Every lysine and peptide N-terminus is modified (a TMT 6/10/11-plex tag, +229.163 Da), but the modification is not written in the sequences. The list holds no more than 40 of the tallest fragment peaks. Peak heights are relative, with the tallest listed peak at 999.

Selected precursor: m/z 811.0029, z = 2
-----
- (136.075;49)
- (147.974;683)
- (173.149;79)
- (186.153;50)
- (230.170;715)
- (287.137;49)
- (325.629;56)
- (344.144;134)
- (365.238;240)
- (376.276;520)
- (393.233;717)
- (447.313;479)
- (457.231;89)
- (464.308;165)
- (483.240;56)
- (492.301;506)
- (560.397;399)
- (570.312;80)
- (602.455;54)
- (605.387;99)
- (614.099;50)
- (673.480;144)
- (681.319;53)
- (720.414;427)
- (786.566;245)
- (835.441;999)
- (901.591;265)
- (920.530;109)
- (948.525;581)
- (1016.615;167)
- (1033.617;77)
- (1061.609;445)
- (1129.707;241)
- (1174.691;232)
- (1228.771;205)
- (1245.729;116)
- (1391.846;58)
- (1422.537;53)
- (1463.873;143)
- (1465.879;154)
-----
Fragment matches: 376.28 is y1; 447.31 is y2; 560.40 is y3; 673.48 is y4; 786.57 is y5; 901.59 is y6; 1016.62 is y7; 1129.71 is y8; 1228.77 is y9; 393.23 is b1; 492.30 is b2; 605.39 is b3; 720.41 is b4; 835.44 is b5; 948.53 is b6; 1061.61 is b7; 1174.69 is b8; 1245.73 is b9; 365.24 is a1; 464.31 is a2; 920.53 is a6; 1033.62 is a7; 344.14 is LDD internal; 457.23 is LDDL internal; 136.08 is immonium Y; 230.17 is whole tag
Best candidate: YVLDDLIIAK, probability 0.99
Modifications: only the fixed ones | Chemical formula: C71[13C]8H131N13[15N]2O20 | Error: +0.5 ppm | Intensity explained: 84% | Bond coverage: 9 of 9 | Species: Canis lupus | Order not shown by the fragments: none

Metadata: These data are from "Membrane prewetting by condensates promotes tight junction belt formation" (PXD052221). The biological source of the sample is Canis lupus familiaris. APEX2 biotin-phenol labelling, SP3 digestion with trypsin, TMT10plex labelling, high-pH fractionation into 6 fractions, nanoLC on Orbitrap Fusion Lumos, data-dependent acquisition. Conditions of this sample: strain: MDCK-II. The protease used was trypsin. Note that the instrument was Orbitrap Fusion Lumos.